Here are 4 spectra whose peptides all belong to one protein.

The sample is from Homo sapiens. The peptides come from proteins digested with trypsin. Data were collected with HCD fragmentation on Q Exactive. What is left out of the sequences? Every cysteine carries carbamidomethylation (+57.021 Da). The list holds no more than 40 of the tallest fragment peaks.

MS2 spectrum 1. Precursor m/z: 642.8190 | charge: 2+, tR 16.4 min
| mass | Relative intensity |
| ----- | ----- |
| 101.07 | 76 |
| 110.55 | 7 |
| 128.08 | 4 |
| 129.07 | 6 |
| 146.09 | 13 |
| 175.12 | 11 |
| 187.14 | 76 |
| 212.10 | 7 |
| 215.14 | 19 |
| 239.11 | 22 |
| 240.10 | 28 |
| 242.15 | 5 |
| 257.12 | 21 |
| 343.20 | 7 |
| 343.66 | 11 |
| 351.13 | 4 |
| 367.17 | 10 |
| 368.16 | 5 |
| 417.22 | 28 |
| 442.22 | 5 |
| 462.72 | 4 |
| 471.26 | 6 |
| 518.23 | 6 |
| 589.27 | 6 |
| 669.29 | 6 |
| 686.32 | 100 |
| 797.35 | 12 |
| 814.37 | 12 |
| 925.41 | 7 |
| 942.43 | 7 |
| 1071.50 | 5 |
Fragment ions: 101.07 -> immonium Q; 175.12 -> y(1); 187.14 -> a(2); 215.14 -> b(2); 242.15 -> internal LQ; 257.12 -> internal QQ; 343.20 -> b(3); 343.66 -> y(6) 2+; 417.22 -> y(3); 462.72 -> y(8)-H2O 2+; 471.26 -> b(4); 589.27 -> y(5); 669.29 -> y(6)-NH3; 686.32 -> y(6); 797.35 -> y(7)-NH3; 814.37 -> y(7); 925.41 -> y(8)-NH3; 942.43 -> y(8)
Assignment: TLQQQPGDQNR (99%)

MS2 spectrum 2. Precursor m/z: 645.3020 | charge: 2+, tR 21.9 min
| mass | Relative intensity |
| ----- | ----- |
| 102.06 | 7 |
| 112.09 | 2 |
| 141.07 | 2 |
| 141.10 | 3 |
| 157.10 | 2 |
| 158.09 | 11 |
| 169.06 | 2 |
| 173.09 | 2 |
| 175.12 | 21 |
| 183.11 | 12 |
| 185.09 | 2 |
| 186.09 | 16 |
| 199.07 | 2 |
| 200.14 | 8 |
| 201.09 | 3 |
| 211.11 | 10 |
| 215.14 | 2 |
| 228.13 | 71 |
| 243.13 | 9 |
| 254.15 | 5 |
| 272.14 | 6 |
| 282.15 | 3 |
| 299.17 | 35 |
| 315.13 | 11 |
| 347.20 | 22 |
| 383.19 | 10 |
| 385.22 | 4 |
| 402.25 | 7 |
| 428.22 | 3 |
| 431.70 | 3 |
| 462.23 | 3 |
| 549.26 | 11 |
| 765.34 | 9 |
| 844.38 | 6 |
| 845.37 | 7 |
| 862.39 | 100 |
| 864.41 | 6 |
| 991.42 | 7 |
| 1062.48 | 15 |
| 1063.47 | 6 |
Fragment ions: 102.06 -> immonium E; 112.09 -> immonium R-NH3; 157.10 -> internal PS-CO; 158.09 -> y(1)-NH3; 173.09 -> internal TA; 175.12 -> y(1); 185.09 -> internal PS; 186.09 -> internal NA; 200.14 -> a(2); 201.09 -> internal AE; 211.11 -> b(2)-NH3; 228.13 -> b(2); 282.15 -> b(3)-NH3; 299.17 -> b(3); 315.13 -> internal NAE; 347.20 -> y(3); 428.22 -> b(4); 431.70 -> y(8) 2+; 462.23 -> y(4); 549.26 -> y(5); 765.34 -> y(7); 844.38 -> y(8)-H2O; 845.37 -> y(8)-NH3; 862.39 -> y(8); 991.42 -> y(9); 1062.48 -> y(10)
Assignment: INAEPSESDTAR (99%)

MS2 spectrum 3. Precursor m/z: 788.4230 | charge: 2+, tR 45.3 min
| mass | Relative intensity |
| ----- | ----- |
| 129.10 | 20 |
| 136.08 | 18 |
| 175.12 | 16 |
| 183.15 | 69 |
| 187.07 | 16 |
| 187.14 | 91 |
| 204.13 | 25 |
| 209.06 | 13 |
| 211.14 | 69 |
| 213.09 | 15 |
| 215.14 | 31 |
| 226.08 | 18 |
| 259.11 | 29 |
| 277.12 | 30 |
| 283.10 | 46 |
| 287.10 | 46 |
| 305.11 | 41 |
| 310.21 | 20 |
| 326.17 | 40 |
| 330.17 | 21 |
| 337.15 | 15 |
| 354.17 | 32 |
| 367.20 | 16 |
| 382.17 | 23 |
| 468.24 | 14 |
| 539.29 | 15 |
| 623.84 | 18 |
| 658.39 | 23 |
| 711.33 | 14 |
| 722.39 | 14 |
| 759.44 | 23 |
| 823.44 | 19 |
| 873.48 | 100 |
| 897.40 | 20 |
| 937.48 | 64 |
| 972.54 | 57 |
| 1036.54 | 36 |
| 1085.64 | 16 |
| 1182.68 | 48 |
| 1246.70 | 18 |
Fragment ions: 175.12 -> y(1); 187.14 -> a(2); 215.14 -> b(2); 310.21 -> internal PLV; 326.17 -> internal LDP; 330.17 -> b(3); 623.84 -> y(11) 2+; 658.39 -> y(6)-CH4SO; 722.39 -> y(6); 759.44 -> y(7)-CH4SO; 823.44 -> y(7); 873.48 -> y(8)-CH4SO; 937.48 -> y(8); 972.54 -> y(9)-CH4SO; 1036.54 -> y(9); 1182.68 -> y(11)-CH4SO
Assignment: TLDPLVNTSSLIM[Oxidation]R (99%)

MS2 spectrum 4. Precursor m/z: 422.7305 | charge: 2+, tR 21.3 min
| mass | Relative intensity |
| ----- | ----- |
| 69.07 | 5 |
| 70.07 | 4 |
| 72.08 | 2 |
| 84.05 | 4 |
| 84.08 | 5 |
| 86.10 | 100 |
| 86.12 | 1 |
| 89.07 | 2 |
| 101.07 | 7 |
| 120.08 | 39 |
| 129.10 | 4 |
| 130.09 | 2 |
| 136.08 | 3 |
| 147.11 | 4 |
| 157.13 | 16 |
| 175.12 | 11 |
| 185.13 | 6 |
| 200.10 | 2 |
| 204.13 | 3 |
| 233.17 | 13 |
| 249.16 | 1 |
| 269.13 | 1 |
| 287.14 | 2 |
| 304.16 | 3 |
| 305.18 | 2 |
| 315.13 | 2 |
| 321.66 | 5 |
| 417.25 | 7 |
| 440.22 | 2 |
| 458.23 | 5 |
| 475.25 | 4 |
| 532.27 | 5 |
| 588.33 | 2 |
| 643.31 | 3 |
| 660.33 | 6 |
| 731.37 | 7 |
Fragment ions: 84.05 -> immonium E-H2O; 86.10 -> immonium L/I; 101.07 -> immonium Q; 157.13 -> a(2); 175.12 -> y(1); 185.13 -> b(2); 200.10 -> internal AQ; 287.14 -> y(2)-NH3; 304.16 -> y(2); 315.13 -> internal AQD; 321.66 -> y(5)-H2O 2+; 417.25 -> y(3); 532.27 -> y(4); 643.31 -> y(5)-NH3; 660.33 -> y(5); 731.37 -> y(6)
Assignment: IAQDIER (99%)

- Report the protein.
  Cytosolic carboxypeptidase 1 (AGTPBP1, Q9UPW5).

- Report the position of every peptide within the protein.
  INAEPSESDTAR (28-39), TLDPLVNTSSLIMR (310-323), TLQQQPGDQNR (508-518), IAQDIER (675-681).

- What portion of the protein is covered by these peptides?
  4% of the sequence (44 out of 1226 residues).